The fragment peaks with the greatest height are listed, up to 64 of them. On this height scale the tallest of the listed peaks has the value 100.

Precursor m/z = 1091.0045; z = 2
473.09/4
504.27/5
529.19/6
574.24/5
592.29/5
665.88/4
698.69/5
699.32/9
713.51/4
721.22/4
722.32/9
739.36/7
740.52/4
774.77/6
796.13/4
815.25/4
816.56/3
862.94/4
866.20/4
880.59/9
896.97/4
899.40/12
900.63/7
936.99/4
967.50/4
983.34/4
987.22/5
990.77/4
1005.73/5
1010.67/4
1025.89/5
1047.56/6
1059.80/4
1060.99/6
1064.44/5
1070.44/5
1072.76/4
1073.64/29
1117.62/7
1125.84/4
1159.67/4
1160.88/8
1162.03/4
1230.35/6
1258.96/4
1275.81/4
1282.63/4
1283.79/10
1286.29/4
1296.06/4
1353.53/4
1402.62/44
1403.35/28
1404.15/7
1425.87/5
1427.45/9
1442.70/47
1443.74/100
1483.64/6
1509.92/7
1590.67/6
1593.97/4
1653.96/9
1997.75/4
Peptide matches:
1. EFEDAFPADFIAEGIDQTR[+10.0083] - 85%
2. other - 15%
Molecular formula: C91[13C]6H139N19[15N]4O34 | Error: +0.3 ppm | Bond coverage: 7 of 18 | Protein match: Isoleucine--tRNA ligase, cytoplasmic (IARS1, P41252) | Order not shown by the fragments: E1-A5, P7-D9, F10-I11, G14-I15, D16-R19
Fragment matches:
y(4): 529.19
b(5)-H2O: 574.24
b(5): 592.29
y(6): 699.32
b(6)-H2O: 721.22
y(13)^2 or b(6)-NH3: 722.32
b(6): 739.36
b(6)+i: 740.52
y(8): 899.40
y(10): 1159.67
b(11): 1282.63
b(12): 1353.53
y(13): 1442.70

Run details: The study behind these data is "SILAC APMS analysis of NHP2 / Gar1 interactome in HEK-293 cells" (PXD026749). Organism(s): Homo sapiens. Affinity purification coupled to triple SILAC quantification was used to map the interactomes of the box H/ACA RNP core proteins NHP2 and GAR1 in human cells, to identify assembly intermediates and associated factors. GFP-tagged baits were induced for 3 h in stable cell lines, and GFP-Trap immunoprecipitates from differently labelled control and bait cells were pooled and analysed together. The sample: strain: HEK293 Flp-In T-REx; material: GFP-Trap immunoprecipitate from whole-cell extract; treatment: doxycycline induction of GFP-tagged bait; time: 3 h induction; extract: SDS-PAGE gel slices, in-gel trypsin digest; mixed silac conditions: parental control cells (light), GFP-NHP2 (medium), GFP-GAR1 (heavy). Protease for the digest: trypsin. MS used: LTQ Orbitrap Elite. Fragment masses are of low resolution, good to about 0.5 m/z.